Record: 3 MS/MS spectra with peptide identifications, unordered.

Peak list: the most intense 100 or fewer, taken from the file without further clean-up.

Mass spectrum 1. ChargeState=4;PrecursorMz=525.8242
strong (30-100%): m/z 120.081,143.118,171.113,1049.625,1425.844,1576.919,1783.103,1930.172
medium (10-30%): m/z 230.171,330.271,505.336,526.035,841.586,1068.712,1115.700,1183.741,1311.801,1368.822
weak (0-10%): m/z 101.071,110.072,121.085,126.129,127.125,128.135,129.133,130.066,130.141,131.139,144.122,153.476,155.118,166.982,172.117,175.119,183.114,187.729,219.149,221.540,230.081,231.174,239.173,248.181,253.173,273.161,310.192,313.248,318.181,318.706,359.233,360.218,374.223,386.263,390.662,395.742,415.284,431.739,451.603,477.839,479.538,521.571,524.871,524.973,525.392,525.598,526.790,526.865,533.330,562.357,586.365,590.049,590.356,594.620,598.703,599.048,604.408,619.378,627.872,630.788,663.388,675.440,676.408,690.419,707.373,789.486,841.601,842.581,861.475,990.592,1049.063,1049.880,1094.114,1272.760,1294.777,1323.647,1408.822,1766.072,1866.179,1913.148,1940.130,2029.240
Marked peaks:
- y(13), 1930.17
- y(11), 1425.84
- a(2), 143.12
- y(12), 1783.10
- imm(F), 120.08
- b(2), 171.11
- y(8), 1183.74
- internal FK[+229.1629], 505.34
- y(9), 1311.80
- y(10), 1368.82
- y(5), 841.59
- y(7), 1068.71
- cleaved tag, 230.17
- y(11)-NH3, 1408.82
- y(13)-NH3, 1913.15
- y(14), 2029.24
- b(4), 675.44
- internal FK[+229.1629]G, 562.36
- b(3), 318.18
- y(6) 2+, 477.84
- reporter, 131.14
- a(2) 13C, 144.12
- y(9)-NH3, 1294.78
- b(2) 13C, 172.12
- reporter, 128.14
- precursor-NH3 4+, 521.57
- y(12)-NH3, 1766.07
- internal VFK[+229.1629], 604.41
- imm(F) 13C, 121.09
- reporter, 127.13
- internal FK[+229.1629]GG, 619.38
- reporter, 130.14
- reporter, 126.13
- reporter, 129.13
- b(6), 789.49
- imm(Q), 101.07
- y(1), 175.12
- cleaved tag 13C, 231.17
Sequence: AVFK[+229.1629]GGQDNIPVLK[+229.1629]R
Confidence in the match: confident
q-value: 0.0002
Taxon: Mus musculus

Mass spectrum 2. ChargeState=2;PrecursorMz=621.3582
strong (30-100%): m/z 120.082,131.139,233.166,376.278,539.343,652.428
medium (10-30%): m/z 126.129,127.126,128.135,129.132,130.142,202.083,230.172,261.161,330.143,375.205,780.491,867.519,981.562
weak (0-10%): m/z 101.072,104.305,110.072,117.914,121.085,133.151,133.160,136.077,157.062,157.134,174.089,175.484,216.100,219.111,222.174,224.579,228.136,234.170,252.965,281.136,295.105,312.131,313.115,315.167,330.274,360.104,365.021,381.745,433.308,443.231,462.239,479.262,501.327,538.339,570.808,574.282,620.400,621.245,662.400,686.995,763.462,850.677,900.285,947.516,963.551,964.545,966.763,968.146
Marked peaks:
- y(2), 539.34
- imm(F), 120.08
- a(2), 233.17
- y(3), 652.43
- y(1), 376.28
- reporter, 131.14
- reporter, 128.14
- b(2), 261.16
- reporter, 130.14
- reporter, 127.13
- cleaved tag, 230.17
- reporter, 126.13
- y(5), 867.52
- reporter, 129.13
- y(4), 780.49
- y(6), 981.56
- internal NS, 202.08
- b(3), 375.21
- internal NSQ, 330.14
- internal SQ, 216.10
- imm(Q), 101.07
- y(4)-NH3, 763.46
- internal LN, 228.14
- internal LNS, 315.17
- internal NS-CO, 174.09
- y(6)-NH3, 964.55
- internal NSQ-H2O, 312.13
- a(2) 13C, 234.17
- b(4), 462.24
- imm(Y), 136.08
- internal LNSQ, 443.23
- imm(F) 13C, 121.09
- y(6)-H2O, 963.55
Sequence: FLNSQIYK[+229.1629]
Confidence in the match: confident
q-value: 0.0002
Taxon: Mus musculus

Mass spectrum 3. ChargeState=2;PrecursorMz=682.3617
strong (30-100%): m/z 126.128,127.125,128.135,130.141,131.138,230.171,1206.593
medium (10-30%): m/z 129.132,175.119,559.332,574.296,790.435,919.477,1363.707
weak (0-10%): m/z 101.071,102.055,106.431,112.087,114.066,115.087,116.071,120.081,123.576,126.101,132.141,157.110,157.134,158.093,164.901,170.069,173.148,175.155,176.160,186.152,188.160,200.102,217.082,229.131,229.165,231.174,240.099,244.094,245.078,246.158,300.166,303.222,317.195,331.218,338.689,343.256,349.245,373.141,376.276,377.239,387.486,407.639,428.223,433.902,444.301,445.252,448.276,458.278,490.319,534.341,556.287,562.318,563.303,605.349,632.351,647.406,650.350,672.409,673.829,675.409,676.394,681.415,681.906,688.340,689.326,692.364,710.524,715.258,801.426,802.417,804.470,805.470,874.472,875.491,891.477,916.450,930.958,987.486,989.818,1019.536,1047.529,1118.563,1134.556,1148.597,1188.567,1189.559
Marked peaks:
- reporter, 131.14
- reporter, 128.14
- reporter, 126.13
- cleaved tag, 230.17
- reporter, 130.14
- reporter, 127.13
- reporter, 129.13
- y(1), 175.12
- y(5), 574.30
- b(5), 790.44
- b(6), 919.48
- b(1), 377.24
- y(9), 987.49
- b(3), 562.32
- y(4), 445.25
- y(1)-NH3, 158.09
- a(1), 349.25
- b(2), 448.28
- y(6), 689.33
- b(4), 675.41
- y(2)-NH3, 229.13
- imm(Q), 101.07
- reporter 13C, 132.14
- imm(E), 102.06
- b(7), 1047.53
- y(2), 246.16
- imm(R-NH3), 112.09
- y(8), 916.45
- y(5)-H2O, 556.29
- y(3)-NH3, 300.17
- cleaved tag 13C, 231.17
- y(3), 317.20
- y(7), 802.42
- a(6), 891.48
- y(4)-NH3, 428.22
- a(4), 647.41
- b(8), 1118.56
- imm(F), 120.08
- y(1)-H2O, 157.11
- a(7), 1019.54
Sequence: [+229.1629]-FANLN[+0.9840]EQAAR
Confidence in the match: probable
Lower-ranked matches: [+229.1629]-FAN[+0.9840]LNEQAAR (unlikely)
The doubt is over which residue is modified.
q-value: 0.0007
Taxon: Mus musculus

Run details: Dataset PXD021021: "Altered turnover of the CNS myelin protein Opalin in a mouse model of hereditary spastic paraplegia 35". This sample is of Mus musculus origin. The digesting enzyme was trypsin. Measurements were performed with LTQ Orbitrap Velos as the instrument. Fragments with a clear isotope pattern were recalculated as singly charged ions.